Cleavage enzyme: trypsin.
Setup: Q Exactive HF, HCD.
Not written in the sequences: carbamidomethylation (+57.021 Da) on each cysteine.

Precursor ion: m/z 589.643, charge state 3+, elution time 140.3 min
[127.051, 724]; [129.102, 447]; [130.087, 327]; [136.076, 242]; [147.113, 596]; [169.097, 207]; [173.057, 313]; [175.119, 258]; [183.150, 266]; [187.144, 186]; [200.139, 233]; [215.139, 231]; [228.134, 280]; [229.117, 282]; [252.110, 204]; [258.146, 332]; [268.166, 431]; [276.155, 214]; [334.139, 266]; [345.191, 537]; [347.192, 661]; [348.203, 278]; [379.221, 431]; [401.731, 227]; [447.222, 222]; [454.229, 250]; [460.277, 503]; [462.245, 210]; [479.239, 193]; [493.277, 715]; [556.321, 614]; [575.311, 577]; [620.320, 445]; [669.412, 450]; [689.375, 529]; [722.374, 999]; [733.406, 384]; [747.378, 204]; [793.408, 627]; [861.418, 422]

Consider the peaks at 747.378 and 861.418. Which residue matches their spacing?
Delta = 114.040; match: asparagine (N) (residue mass 114.043).

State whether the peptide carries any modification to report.
No modifications to list.

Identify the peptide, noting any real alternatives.
GDPIHNLNLAFDIAEK (99%)

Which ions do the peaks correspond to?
{"147.113": "y1", "276.155": "y2", "347.192": "y3", "460.277": "y4", "575.311": "y5", "722.374": "y6", "793.408": "y7", "173.057": "b2", "747.378": "b7", "861.418": "b8", "129.102": "y1-H2O", "130.087": "y1-NH3", "258.146": "y2-H2O", "479.239": "b9-NH3++", "334.139": "internal AFD", "348.203": "internal PIH", "447.222": "internal LAFD", "462.245": "internal PIHN", "689.375": "internal PIHNLN"}

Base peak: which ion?
The ion y6 accounts for m/z 722.374: the last 6 residues (FDIAEK), charge 1+.